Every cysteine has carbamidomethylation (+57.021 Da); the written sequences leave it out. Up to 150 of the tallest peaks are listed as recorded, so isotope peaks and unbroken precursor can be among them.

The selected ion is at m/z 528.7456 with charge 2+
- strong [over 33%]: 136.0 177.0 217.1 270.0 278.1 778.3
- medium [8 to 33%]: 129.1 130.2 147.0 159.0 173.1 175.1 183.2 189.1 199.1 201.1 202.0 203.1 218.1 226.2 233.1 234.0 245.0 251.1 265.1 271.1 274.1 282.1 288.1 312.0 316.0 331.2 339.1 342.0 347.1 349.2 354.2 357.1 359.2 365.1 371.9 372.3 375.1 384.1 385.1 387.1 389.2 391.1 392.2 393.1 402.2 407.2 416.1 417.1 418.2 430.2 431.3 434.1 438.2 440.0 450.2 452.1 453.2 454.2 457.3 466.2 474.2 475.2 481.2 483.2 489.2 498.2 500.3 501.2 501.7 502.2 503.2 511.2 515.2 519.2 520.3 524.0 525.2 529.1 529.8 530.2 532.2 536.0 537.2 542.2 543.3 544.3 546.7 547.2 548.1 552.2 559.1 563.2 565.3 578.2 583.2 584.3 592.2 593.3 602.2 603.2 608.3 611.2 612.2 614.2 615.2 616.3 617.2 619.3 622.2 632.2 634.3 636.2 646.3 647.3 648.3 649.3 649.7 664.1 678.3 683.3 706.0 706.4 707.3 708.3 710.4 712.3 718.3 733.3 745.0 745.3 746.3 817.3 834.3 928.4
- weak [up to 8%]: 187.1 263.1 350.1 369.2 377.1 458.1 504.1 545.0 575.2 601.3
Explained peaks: y2 = 177.0, b2 = 278.1, y3-H2O = 288.1, b3-H2O = 347.1, b3 = 365.1, y4 = 393.1, b4-H2O = 434.1, b4 = 452.1, b5 = 565.3
Candidate peptides:
- YNSSLVSEAS, probability 0.99
Modified residues: none
Molecular formula: C44H69N11O19
Mass error: -0.4 ppm
Bonds covered: 6 of 9
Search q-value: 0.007
Source protein: Photosystem II assembly protein Ycf48 (ycf48, Q10YT1)
Species: Trichodesmium erythraeum
Observed mass: 1055.477 Da

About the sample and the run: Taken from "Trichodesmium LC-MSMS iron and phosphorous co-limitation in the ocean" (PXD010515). This sample is of Trichodesmium erythraeum IMS101 origin. Recorded for this sample: strain: IMS101. Protein cleavage by trypsin. Run on Orbitrap Fusion. Low-resolution MS/MS; allow 0.5 m/z on fragment masses.